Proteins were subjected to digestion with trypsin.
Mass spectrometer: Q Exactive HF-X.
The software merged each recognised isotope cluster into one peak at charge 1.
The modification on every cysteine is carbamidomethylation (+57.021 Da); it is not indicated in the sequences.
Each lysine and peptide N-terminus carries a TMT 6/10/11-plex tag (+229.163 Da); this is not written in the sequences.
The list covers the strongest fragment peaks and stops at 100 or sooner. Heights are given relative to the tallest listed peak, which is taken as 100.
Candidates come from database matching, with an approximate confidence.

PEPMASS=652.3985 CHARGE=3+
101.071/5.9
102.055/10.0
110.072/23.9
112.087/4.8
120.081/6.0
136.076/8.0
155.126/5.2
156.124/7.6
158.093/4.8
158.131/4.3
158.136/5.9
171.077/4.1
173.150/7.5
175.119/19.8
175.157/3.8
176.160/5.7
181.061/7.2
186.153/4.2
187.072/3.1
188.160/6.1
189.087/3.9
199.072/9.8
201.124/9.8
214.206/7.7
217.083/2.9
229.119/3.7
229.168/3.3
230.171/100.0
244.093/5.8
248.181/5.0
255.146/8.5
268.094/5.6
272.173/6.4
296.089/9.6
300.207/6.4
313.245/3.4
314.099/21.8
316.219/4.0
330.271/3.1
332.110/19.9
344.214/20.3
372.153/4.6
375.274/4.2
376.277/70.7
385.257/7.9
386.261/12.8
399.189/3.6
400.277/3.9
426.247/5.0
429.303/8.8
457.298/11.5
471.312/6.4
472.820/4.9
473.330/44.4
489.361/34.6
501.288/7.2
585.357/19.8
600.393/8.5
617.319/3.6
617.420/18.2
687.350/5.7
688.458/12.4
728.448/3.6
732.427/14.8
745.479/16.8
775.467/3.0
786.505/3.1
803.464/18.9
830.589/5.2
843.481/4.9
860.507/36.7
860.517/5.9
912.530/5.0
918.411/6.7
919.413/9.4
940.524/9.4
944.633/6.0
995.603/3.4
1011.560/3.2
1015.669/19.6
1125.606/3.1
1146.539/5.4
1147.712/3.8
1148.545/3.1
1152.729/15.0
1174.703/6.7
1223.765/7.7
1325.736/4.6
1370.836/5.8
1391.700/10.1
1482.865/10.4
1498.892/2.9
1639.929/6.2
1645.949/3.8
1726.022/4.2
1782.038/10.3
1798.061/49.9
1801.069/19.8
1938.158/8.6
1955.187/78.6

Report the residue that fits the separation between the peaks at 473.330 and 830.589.
That is a gap of 357.259, so it matches lysine (K) with a TMT 6/10/11-plex tag (residue mass 357.258).

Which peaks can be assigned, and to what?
{"y1 +K": 376.28, "y2 +P": 473.33, "y3 +K": 830.59, "y4 +N": 944.63, "y4 2+": 472.82, "y5 +A": 1015.67, "y6 +H": 1152.73, "y7 +A": 1223.77, "y8 +F": 1370.84, "y9 +Q": 1498.89, "b1 +N": 344.21, "b2 +I": 457.30, "b3 +Q": 585.36, "b4 +F": 732.43, "b5 +A": 803.46, "b6 +H": 940.52, "b7 +A": 1011.56, "b8 +N": 1125.61, "b9 +K": 1482.87, "a1": 316.22, "a2": 429.30, "a5": 775.47, "a6": 912.53, "parent": 1955.19, "imm. Q": 101.07, "imm. H": 110.07, "imm. F": 120.08, "intact tag": 230.17}

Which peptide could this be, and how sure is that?
NIQFAHANKPK
Chance of being right: 99%

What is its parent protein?
Elongin-A (ELOA, Q14241), residues 647 to 657.

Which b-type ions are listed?
b1, b2, b3, b4, b5, b6, b7, b8 and b9.